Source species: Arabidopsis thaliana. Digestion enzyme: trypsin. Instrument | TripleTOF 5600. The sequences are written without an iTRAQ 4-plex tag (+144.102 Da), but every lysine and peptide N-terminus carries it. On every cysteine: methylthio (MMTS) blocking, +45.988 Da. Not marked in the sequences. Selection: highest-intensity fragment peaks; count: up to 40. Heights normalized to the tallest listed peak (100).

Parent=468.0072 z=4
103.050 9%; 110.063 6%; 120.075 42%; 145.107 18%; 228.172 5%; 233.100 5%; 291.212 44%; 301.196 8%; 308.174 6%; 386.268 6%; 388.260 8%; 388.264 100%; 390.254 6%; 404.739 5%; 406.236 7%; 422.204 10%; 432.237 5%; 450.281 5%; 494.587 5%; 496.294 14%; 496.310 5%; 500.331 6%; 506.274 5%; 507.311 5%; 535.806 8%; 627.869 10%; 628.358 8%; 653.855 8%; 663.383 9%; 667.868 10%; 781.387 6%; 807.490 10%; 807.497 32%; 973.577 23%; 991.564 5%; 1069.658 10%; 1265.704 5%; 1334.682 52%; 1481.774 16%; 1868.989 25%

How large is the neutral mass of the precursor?
1868.000 Da. Working: subtract the proton mass 1.00728 from the m/z, then multiply by 4.

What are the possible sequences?
1. YNLKPSPPCFPK | 0.99

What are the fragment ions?
145.107 whole tag
291.212 y1
308.174 b1
388.264 y2
496.294 b6^2+
500.331 internal NLK
507.311 a3
535.806 b7-H2O^2+
667.868 y9^2+
781.387 y5
807.497 b4
973.577 b6-H2O
991.564 b6
1334.682 b9
1481.774 b10

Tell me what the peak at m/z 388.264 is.
The peak at m/z 388.264 is assigned to y2, which represents the last 2 residues (PK), charge 1+.

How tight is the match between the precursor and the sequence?
Calc. m/z 468.0086, error -3.0 ppm.

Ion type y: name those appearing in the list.
y1, y2, y5 and y9.